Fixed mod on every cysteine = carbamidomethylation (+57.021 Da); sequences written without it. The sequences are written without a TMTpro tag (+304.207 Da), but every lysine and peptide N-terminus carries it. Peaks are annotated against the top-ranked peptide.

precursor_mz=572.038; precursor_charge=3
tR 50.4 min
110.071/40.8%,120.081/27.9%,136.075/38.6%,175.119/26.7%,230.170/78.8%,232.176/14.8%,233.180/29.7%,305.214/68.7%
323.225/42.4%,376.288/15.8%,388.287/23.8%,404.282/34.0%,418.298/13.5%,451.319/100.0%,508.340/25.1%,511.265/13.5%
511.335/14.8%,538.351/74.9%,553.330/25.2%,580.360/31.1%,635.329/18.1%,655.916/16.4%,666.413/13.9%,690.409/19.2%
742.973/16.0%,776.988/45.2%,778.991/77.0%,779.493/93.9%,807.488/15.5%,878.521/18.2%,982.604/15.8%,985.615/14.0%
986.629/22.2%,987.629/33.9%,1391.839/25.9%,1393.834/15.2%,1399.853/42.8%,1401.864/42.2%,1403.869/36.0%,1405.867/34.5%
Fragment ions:
451.319 → y1 +K
580.360 → y2 +E
807.488 → y4 +NL
878.521 → y5 +A
655.916 → y6^2 +K
404.282 → b1 +V
511.335 → b4^2 +KAN
376.288 → a1
305.214 → cleaved tag
Match: VKANLEK, probability 0.99
Chemical formula: C59[13C]21H139N13[15N]6O20 | Calculated mass: 1713.0970 Da | Matched intensity: 23% | Cleavages seen: 6 of 6 | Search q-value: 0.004 | Organism: Homo sapiens | Neutral mass: 1713.092 Da

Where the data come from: The sample was sourced from Homo sapiens. Enzyme used for proteolysis: trypsin. These are HCD spectra acquired on Orbitrap Exploris 480.